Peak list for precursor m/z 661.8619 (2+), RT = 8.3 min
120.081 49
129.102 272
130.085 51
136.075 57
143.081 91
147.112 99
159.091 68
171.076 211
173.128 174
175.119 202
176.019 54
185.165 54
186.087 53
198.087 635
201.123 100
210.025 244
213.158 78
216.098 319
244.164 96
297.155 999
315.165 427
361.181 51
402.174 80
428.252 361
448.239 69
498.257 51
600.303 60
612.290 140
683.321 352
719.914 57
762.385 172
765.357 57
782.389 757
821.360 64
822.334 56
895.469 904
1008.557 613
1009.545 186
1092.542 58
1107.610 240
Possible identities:
- (cam)-GTVIIVANHGER (favoured)
Precursor neutral mass: 1321.709 Da
Assignments: int TV-CO (173.128) | y1 (175.119) | int VI-CO (185.165) | int AN (186.087) | b2-H2O (198.087) | int TV (201.123) | int VI (213.158) | b2 (216.098) | b3-H2O (297.155) | b3 (315.165) | y3 (361.181) | b4 (428.252) | y8^2 (448.239) | y5 (612.290) | y6 (683.321) | y7-NH3 (765.357) | y7 (782.389) | y8 (895.469) | y9 (1008.557)

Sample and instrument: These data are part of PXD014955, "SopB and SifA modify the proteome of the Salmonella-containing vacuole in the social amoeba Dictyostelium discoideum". The study covers Dictyostelium discoideum and Salmonella enterica subsp. enterica serovar Typhimurium str. 14028S. Experimental condition: fraction: gel slice 5. For digestion, trypsin was used. For these measurements the instrument was Q Exactive and fragmentation was done by HCD.